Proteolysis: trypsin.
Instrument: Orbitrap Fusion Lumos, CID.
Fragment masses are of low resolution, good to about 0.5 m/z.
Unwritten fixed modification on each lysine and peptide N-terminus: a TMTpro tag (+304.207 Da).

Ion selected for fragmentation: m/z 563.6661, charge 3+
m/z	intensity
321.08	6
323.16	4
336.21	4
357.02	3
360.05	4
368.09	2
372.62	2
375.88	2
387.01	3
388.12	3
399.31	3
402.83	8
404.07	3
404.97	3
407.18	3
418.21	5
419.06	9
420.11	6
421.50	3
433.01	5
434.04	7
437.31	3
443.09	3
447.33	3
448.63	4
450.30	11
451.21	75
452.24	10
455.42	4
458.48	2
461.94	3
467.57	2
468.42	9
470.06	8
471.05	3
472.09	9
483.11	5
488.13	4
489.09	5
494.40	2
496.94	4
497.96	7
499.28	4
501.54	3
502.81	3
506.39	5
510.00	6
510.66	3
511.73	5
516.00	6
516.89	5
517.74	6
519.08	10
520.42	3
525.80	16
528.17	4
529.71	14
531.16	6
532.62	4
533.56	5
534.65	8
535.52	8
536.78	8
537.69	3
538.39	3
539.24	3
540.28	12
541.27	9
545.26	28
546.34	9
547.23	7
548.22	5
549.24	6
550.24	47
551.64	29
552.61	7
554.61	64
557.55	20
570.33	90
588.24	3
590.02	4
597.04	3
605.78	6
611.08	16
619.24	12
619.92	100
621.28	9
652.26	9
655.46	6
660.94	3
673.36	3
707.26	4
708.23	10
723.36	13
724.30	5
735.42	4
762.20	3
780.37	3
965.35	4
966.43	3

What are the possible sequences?
1. YLAAGSSNAVK (prob. 99%)

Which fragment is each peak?
402.83  y5-H2O²⁺
451.21  y1
452.24  y1 13C
519.08  y8²⁺
525.80  b8-H2O²⁺
550.24  y2
554.61  y9²⁺
557.55  prec-H2O³⁺
570.33  b9²⁺
619.92  b10²⁺
621.28  y3
652.26  b3
723.36  b4
724.30  b4 13C
735.42  y4
780.37  b5

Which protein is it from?
Rab-like protein 3 (RABL3, Q5HYI8), residues 185 to 195.

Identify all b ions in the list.
b3, b4, b5, b9 and b10.